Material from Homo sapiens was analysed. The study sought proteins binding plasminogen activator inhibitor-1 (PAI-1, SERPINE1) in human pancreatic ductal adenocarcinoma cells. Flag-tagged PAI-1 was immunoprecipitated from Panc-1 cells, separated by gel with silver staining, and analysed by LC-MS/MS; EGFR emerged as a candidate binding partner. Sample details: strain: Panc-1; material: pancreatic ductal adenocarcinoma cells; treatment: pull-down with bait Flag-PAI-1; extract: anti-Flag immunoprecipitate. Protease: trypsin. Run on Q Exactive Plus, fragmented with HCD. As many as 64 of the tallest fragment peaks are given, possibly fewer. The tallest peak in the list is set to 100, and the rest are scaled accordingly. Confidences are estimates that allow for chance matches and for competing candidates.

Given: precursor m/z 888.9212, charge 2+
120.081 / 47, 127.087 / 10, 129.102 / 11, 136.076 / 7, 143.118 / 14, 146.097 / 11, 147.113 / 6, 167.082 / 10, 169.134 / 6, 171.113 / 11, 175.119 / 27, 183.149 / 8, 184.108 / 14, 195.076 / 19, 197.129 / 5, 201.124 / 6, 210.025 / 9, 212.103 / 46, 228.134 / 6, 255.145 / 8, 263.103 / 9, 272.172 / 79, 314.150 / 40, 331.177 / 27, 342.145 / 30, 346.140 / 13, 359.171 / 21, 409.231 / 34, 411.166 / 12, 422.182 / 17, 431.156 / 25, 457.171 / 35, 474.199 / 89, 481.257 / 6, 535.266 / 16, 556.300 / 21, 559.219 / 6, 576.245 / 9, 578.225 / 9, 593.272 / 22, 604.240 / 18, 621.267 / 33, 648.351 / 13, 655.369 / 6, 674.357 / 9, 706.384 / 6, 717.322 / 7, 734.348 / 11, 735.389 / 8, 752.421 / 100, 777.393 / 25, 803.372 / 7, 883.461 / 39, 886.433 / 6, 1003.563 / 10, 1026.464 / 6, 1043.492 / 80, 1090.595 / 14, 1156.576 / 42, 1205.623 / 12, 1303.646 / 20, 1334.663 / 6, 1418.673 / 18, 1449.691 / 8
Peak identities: y(1) +R (175.119), y(2) +P (272.172), y(3) +H (409.231), y(4) +F (556.300), y(5) +V (655.369), y(6) +P (752.421), y(7) +M (883.461), y(8) +C(+57.02) (1043.492), y(9) +L (1156.576), y(10) +F (1303.646), y(11) +D (1418.673), b(2) +(+26.02)-QG (212.103), b(3) +F (359.171), b(4) +D (474.199), b(5) +F (621.267), b(6) +L (734.348), y(2)-NH3 (255.145), y(6)-NH3 (735.389), y(8)-NH3 (1026.464), y(13)-NH3 2+ (803.372), b(2)-NH3 (195.076), b(3)-NH3 (342.145), b(4)-NH3 (457.171), b(5)-NH3 (604.240), b(6)-NH3 (717.322), a(1) (127.087), a(2) (184.108), a(3) (331.177), a(5) (593.272), internal PV-CO (169.134), internal PV (197.129), internal FD (263.103), internal PVFH (481.257), Imm-F (120.081)
Suggested sequence: (+26.02)-QGFDFLC(+57.02)MPVFHPR
How sure: probable, 85%
Mods: an acetaldehyde adduct on the N-terminus and carbamidomethylation on C7; Calculated mass: 1775.8276 Da; Precursor mass error: +0.1 ppm; Intensity explained: 73%; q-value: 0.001; Protein match: Protein arginine N-methyltransferase 5 (PRMT5, O14744); Position in protein: 36-49; Protein's organism: Homo sapiens; Neutral mass: 1775.828 Da